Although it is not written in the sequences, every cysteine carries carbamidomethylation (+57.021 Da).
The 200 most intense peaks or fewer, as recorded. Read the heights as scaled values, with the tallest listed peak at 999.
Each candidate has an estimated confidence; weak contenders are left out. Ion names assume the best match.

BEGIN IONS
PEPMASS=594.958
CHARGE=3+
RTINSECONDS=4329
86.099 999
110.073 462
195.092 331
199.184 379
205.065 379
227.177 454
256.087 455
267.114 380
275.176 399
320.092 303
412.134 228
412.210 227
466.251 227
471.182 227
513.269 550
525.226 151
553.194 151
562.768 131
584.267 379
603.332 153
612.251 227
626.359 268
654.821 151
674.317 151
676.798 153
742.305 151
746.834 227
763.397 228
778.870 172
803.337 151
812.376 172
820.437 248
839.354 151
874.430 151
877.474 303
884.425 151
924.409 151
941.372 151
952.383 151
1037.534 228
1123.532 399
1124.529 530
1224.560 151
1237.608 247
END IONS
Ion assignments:
imm. L/I	86.099
imm. H	110.073
a(2)	199.184
int(GM(ox))	205.065
b(2)	227.177
y(3)	275.176
int(GM(ox)D)	320.092
y(5)	513.269
y(11)²⁺	562.768
y(6)	626.359
y(8)	820.437
y(9)	877.474
y(11)	1124.529
y(12)	1237.608
Best hit: ILGM(ox)DLSCGGHLTHGAK
Est. probability: 99%
Modified residues: oxidation on M4 | Chemical formula: C74H123N23O24S2 | Matched intensity: 47% | Bonds covered: 8 of 16 | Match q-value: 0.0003 | From protein: Serine hydroxymethyltransferase (glyA, P56089) | Measured neutral mass: 1781.852 Da

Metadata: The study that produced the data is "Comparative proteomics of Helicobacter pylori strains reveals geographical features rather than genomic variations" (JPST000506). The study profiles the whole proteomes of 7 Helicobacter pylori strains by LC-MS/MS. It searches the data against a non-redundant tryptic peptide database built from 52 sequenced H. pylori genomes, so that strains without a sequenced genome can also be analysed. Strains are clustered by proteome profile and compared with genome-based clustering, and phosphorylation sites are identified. Recorded for this sample: organism: Helicobacter pylori. Digestion enzyme: trypsin.